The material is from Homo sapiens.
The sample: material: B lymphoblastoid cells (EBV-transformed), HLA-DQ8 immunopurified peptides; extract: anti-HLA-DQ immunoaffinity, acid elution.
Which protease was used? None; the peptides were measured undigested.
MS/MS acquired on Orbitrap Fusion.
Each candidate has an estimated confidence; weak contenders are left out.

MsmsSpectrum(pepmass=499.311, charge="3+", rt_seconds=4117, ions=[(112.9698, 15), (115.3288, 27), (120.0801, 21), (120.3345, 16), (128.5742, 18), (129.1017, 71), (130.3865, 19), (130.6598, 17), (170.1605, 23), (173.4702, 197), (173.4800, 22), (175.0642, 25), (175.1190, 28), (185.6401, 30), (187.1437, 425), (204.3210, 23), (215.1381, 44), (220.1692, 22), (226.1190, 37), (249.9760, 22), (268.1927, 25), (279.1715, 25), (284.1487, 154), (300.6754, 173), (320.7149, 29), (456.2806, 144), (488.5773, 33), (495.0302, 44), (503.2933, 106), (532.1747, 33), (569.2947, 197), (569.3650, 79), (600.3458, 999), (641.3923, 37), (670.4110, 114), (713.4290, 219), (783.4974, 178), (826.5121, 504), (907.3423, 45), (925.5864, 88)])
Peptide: TILDKVILPQLSR (prob. 0.99)
Modified residues: none
Calculated mass: 1494.9134 Da
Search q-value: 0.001
Protein match: Leukocyte antigen CD37 (CD37, P11049)
Residues the ladder does not order: T1-I2, L3-K5, Q10-S12
Ions assigned: 175.1190 y1 | 187.1437 a2 | 215.1381 b2 | 226.1190 int(PQ) | 300.6754 y5^2+ | 456.2806 int(LDKV) | 503.2933 y4 | 600.3458 y5 | 641.3923 y11^2+ | 670.4110 b6 | 713.4290 y6 | 783.4974 b7 | 826.5121 y7 | 925.5864 y8